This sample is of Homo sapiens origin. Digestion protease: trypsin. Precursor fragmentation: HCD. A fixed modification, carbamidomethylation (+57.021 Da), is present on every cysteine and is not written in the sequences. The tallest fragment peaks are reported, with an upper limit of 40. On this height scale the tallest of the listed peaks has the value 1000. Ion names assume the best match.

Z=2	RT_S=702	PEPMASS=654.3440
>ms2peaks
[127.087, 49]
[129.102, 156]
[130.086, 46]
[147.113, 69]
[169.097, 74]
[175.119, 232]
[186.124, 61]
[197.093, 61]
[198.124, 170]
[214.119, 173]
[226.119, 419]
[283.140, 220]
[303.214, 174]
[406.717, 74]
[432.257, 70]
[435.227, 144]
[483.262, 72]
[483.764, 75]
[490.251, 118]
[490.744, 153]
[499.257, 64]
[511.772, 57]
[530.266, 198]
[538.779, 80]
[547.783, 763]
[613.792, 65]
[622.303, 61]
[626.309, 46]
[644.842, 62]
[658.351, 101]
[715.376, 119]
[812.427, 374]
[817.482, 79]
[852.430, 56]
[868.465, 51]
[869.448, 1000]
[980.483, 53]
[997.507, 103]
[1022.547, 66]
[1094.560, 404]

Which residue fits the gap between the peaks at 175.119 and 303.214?
Gap: 128.095 | Match: lysine (K) | Residue mass: 128.095

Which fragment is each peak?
{"175.12": "y1+", "186.12": "a2+", "197.09": "b2-NH3+", "198.12": "internal-PQ-CO", "214.12": "b2+", "226.12": "internal-PQ", "283.14": "internal-PQG", "303.21": "y2+", "406.72": "y7++", "432.26": "y3+", "435.23": "y8++", "490.25": "y9-H2O++", "490.74": "y9-NH3++", "499.26": "y9++", "538.78": "y10-H2O++", "547.78": "y10++", "658.35": "y5+", "715.38": "y6+", "812.43": "y7+", "852.43": "y8-NH3+", "869.45": "y8+", "980.48": "y9-NH3+", "997.51": "y9+", "1094.56": "y10+"}

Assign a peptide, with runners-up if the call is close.
VNPQGPGPEEKR (90%)